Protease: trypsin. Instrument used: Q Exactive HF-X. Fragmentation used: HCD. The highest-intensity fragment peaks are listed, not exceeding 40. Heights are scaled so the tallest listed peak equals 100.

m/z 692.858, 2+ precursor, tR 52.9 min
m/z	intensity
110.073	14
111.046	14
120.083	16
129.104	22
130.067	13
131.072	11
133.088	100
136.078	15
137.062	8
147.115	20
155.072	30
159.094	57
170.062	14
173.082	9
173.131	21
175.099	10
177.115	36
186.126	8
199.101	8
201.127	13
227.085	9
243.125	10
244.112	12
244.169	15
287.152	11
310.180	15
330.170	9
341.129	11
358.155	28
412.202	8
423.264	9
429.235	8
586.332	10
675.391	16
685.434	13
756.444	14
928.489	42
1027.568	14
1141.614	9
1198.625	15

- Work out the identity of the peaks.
  147.115 → y1 +K
310.180 → y2 +Y
423.264 → y3 +L
586.332 → y4 +Y
756.444 → y6 +GL
928.489 → y8 +GD
1027.568 → y9 +V
1141.614 → y10 +N
1198.625 → y11 +G
244.112 → b2 +WG
358.155 → b3 +N
129.104 → y1-H2O
341.129 → b3-NH3
136.078 → Imm-Y
159.094 → Imm-W

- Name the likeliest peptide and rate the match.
  WGNVGDGLYLYK - 99%

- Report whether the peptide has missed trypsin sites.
  There are none.

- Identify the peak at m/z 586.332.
  m/z 586.332 is labelled y4, which refers to the last 4 residues (YLYK), charge 1+.

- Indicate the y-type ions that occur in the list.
  y1, y2, y3, y4, y6, y8, y9, y10 and y11.